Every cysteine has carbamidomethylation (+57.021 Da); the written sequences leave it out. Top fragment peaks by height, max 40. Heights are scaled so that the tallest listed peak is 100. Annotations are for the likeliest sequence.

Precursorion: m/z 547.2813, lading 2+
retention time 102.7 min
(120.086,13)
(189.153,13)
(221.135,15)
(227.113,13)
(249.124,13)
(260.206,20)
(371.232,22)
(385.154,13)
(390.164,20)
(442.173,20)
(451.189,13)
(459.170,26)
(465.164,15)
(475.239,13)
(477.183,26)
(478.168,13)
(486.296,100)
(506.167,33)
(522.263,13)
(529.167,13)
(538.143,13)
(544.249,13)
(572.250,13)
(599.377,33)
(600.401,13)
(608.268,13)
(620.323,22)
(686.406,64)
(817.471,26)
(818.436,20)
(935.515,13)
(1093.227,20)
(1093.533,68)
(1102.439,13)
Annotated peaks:
486.296,y4
599.377,y5 +L
686.406,y6 +S
608.268,b5
371.232,y3-H2O
477.183,b4-H2O
249.124,a2
Top hit: EFMSLPELK (fairly high, 90%)
Modifications: none | Molecular formula: C50H80N10O15S | Calculated mass: 1092.5525 Da | Matched intensity: 35% | Backbone bonds with an ion: 3 of 8 | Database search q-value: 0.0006 | Organism: Fasciola hepatica | Order not shown by the fragments: E1-M3, P6-K9

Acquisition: The analysed material came from Fasciola hepatica. Recorded for this sample: material: extracellular vesicles from excretory-secretory products; time: adult stage, 5 h culture; extract: gravity flow dialysis isolation. Proteins were cut into peptides with trypsin.